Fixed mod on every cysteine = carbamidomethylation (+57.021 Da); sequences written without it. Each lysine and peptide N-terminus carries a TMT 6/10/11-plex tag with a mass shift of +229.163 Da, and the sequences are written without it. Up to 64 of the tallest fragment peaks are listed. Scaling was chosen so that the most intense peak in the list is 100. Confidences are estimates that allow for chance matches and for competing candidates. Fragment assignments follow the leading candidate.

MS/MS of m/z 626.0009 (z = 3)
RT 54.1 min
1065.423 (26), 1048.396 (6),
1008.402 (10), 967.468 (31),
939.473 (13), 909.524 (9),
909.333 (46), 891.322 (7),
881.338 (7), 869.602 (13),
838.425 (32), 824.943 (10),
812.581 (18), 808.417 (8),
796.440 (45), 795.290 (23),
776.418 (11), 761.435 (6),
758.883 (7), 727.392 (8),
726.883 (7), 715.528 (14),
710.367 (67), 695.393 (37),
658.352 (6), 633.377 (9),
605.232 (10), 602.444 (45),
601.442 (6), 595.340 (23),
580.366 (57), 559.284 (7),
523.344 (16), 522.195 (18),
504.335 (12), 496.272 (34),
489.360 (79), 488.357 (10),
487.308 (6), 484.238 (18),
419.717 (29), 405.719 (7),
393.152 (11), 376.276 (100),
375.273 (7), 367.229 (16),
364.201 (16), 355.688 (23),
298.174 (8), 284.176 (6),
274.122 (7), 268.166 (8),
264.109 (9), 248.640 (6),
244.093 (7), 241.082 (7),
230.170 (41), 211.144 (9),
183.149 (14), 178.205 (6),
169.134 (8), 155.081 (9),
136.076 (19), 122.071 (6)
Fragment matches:
376.276: y1
523.344: y2
580.366: y3
695.393: y4
796.440: y5
909.524: y6
367.229: b1
496.272: b2
248.640: b2++
595.340: b3
298.174: b3++
710.367: b4
355.688: b4++
838.425: b5
419.717: b5++
967.468: b6
484.238: b6++
939.473: a6
244.093: internal-DQ
230.170: whole tag
Peptide candidates:
1. HEVDQELTDGFK, 99%
Calculated monoisotopic mass: 1874.9780 Da; Cleavages seen: 11 of 11; Protein: Torsin-1A-interacting protein 1 (Tor1aip1, Q921T2); Order taken from the database: none

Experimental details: Biological source: Mus musculus. Recorded for this sample: run type: fraction series; material: liver; genotype: Hlcs floxed; time: 24 h fasted; tmt mix: eGFP-injected control and iCre-injected Hlcs liver knockout; fraction: 19. The digestion used trypsin. The mass spectrometer used was Orbitrap Fusion Lumos, with HCD as the fragmentation method.